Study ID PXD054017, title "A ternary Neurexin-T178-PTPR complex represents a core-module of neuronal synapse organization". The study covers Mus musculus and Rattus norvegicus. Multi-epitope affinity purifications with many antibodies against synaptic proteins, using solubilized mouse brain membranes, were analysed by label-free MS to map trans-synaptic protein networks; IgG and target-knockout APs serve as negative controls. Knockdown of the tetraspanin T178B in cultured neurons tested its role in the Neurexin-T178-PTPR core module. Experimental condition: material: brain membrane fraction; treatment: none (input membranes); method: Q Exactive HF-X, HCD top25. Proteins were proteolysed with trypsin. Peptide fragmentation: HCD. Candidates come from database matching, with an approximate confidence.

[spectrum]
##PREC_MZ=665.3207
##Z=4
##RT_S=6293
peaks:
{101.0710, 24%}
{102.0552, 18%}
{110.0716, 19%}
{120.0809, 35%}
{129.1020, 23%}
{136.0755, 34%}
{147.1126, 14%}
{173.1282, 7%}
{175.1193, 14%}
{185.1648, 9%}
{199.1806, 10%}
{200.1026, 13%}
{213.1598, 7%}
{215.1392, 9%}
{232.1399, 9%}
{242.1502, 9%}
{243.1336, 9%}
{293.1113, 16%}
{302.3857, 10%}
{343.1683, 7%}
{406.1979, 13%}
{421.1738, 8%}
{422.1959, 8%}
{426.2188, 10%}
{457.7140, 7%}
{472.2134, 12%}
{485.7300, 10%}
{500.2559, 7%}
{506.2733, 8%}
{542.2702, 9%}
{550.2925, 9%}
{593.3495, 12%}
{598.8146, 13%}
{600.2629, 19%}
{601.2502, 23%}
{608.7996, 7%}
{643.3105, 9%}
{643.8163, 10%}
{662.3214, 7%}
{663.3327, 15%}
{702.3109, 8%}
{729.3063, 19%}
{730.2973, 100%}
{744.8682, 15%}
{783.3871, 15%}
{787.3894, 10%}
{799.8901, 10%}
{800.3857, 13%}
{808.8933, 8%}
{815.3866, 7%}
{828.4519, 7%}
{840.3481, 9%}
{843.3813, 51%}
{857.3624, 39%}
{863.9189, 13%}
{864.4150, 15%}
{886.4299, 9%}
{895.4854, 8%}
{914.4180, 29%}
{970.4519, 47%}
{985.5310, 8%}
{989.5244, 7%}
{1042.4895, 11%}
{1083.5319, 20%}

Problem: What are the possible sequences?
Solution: {"RADEEELAQQYELIIQEC[Propionamide]GHGR": "fairly confident, 90%"}

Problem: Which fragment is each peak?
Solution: {"101.0710": "imm. Q", "102.0552": "imm. E", "110.0716": "imm. H", "136.0755": "imm. Y", "175.1193": "y1", "200.1026": "internal AQ", "215.1392": "internal EL-CO", "232.1399": "y2", "242.1502": "internal IQ", "243.1336": "internal EL", "293.1113": "internal YE", "343.1683": "b3", "406.1979": "internal YEL", "421.1738": "internal QYE", "422.1959": "b7^2", "426.2188": "y4", "457.7140": "b8^2", "472.2134": "b4", "485.7300": "y8^2", "542.2702": "y9^2", "598.8146": "y10^2", "600.2629": "y5", "601.2502": "b5", "663.3327": "y11^2", "702.3109": "a6", "729.3063": "y6", "730.2973": "b6", "744.8682": "y12^2", "799.8901": "y13-H2O^2", "800.3857": "y13-NH3^2", "808.8933": "y13^2", "815.3866": "a7", "840.3481": "y7-NH3", "843.3813": "b7", "857.3624": "y7", "863.9189": "y14-H2O^2", "864.4150": "y14-NH3^2", "886.4299": "a8", "914.4180": "b8", "970.4519": "y8", "1042.4895": "b9", "1083.5319": "y9"}

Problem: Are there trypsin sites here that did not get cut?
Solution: The peptide has 1, after R1.

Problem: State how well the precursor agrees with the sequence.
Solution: Compared with the calculated m/z (665.3199), the error amounts to +1.2 ppm.